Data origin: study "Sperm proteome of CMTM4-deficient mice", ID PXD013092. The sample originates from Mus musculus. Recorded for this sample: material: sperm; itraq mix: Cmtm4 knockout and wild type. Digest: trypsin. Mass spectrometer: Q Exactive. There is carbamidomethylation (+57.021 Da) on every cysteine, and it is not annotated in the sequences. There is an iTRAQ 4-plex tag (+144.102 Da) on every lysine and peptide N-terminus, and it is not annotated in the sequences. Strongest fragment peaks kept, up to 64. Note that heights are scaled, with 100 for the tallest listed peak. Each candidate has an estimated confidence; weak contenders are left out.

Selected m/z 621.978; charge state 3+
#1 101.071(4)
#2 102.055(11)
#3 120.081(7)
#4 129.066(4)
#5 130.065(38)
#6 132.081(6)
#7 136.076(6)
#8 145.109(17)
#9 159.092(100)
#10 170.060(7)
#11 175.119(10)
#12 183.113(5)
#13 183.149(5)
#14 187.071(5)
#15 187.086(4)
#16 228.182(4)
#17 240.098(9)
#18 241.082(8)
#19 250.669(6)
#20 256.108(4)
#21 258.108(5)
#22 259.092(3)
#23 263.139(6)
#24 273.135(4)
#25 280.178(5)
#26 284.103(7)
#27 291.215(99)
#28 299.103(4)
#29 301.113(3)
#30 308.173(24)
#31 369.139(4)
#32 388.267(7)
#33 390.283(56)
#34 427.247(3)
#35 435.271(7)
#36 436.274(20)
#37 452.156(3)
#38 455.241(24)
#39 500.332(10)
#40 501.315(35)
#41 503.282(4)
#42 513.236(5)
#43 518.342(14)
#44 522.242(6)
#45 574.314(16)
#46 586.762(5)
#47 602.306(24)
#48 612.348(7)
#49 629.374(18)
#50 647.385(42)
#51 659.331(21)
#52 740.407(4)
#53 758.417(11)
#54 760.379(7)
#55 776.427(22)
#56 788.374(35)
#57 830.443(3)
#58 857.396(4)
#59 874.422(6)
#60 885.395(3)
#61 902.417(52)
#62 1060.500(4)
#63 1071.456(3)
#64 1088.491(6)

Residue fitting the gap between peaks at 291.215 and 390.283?
Gap: 99.068 | Match: valine (V) | Residue mass: 99.068

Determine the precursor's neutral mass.
1862.912 Da, i.e. (m/z − 1.00728) × 3.

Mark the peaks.
y1+: 291.215
y2+: 390.283
y3+: 518.342
y4+: 647.385
y5+: 776.427
b1+: 308.173
b2+: 455.241
b3+: 602.306
b4+: 659.331
b5+: 788.374
b6+: 902.417
b7+: 1088.491
y3-H2O+: 500.332
y3-NH3+: 501.315
y4-H2O+: 629.374
y5-H2O+: 758.417
b6-NH3+: 885.395
a1+: 280.178
a2+: 427.247
a3+: 574.314
a5+: 760.379
a6+: 874.422
a7+: 1060.500
internal GE: 187.071
internal EQ-H2O: 240.098
internal EE-H2O: 241.082
internal EQ: 258.108
internal EE: 259.092
internal GEN: 301.113
immonium Q: 101.071
immonium E: 102.055
immonium F: 120.081
immonium Y: 136.076
immonium W: 159.092
tag ion: 145.109

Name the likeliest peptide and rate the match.
YFFGENWEEQVK
Certainty: confident, 99%

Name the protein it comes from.
Heme oxygenase 2 (Hmox2, O70252), residues 114 to 125.